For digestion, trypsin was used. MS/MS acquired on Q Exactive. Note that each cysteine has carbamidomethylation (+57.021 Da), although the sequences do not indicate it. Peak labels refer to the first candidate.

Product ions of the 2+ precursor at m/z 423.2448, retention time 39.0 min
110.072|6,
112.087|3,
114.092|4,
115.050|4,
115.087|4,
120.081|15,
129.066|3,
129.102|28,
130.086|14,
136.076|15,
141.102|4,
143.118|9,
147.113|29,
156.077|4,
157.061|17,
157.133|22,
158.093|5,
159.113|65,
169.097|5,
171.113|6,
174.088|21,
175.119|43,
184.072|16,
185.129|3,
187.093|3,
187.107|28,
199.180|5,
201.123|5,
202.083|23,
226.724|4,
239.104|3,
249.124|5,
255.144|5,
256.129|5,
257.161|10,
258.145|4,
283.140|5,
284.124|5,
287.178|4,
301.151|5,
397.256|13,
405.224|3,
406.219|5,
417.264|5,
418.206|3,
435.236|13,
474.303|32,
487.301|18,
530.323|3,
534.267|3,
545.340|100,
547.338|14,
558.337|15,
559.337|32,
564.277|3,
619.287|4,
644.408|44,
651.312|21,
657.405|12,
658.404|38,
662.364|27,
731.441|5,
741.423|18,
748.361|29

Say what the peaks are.
545.34 (y5) | 644.41 (y6) | 175.12 (y1) | 474.30 (y4) | 202.08 (b2) | 174.09 (a2) | 184.07 (b2-H2O) | 257.16 (y2-NH3) | 301.15 (b3) | 158.09 (y1-NH3) | 283.14 (b3-H2O) | 731.44 (y7) | 284.12 (b3-NH3) | 258.15 (SVA internal) | 112.09 (imm(R-NH3))

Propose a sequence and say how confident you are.
NSVASIVR
Chance of being right: 99%
Other possibilities: -